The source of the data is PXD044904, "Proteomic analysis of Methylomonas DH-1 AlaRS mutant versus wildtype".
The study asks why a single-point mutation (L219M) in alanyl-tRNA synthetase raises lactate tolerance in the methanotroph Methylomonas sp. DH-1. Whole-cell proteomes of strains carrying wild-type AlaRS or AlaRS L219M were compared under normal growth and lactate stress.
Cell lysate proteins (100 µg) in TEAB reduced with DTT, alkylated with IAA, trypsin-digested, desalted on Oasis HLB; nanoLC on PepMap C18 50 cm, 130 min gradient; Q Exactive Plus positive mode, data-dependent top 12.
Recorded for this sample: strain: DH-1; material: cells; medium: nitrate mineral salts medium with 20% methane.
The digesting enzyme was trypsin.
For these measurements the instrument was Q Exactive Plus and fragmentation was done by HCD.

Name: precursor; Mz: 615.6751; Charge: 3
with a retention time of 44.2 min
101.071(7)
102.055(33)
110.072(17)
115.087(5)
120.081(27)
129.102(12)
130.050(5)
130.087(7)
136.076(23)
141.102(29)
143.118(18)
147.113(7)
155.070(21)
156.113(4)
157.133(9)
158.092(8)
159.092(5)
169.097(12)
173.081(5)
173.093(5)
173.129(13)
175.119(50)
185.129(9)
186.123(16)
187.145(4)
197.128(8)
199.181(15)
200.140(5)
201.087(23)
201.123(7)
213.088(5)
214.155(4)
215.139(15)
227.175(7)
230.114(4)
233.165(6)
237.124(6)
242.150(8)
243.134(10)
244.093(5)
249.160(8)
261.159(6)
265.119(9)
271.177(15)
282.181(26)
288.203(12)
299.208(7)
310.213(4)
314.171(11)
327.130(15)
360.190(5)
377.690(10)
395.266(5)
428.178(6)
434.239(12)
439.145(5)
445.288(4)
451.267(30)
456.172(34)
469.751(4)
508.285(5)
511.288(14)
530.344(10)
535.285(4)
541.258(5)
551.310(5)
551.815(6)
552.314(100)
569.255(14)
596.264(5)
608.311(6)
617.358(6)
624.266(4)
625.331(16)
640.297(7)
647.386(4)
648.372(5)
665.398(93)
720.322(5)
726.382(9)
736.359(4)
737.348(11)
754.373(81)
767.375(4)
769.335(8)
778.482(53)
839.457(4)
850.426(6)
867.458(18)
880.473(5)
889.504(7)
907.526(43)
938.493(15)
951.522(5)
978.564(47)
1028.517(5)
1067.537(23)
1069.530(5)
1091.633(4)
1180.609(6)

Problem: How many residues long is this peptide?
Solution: Length: 15 residues.

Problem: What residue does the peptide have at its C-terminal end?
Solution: The residue is arginine (R).

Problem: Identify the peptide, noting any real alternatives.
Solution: (+57.02)-KLPDNELAELITYIR [85%]; or none of these [15%]

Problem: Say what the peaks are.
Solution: y4 (552.314), y5 (665.398), b6 (754.373), y6 (778.482), y1 (175.119), y8 (978.564), y7 (907.526), internal PDNE (456.172), immonium E (102.055), y3 (451.267), b2-18^2+ (141.102), b2-17 (282.181), internal AE (201.087), b9 (1067.537), immonium Y (136.076), b7 (867.458), b5 (625.331), b1 (186.123), y2-17 (271.177), internal IT (215.139), internal PDN (327.130), internal LI-28 (199.181), b8 (938.493), internal PDNEL (569.255), b4 (511.288), y2 (288.203), b6-17 (737.348), internal ELA (314.171), b6^2+ (377.690), internal EL (243.134), a6 (726.382), internal TY (265.119), internal LA (185.129), internal LA-28 (157.133), internal IT-18 (197.128), y1-17 (158.092), b2 (299.208), internal LI (227.175), internal PDNELA (640.297), internal TY-28 (237.124), b7-17 (850.426), internal NE (244.093), internal PD (213.088), internal AE-28 (173.093), y5-17 (648.372), y4-17 (535.285), internal IT-28 (187.145), y5-18 (647.386), b8^2+ (469.751), a7 (839.457), b6-18 (736.359)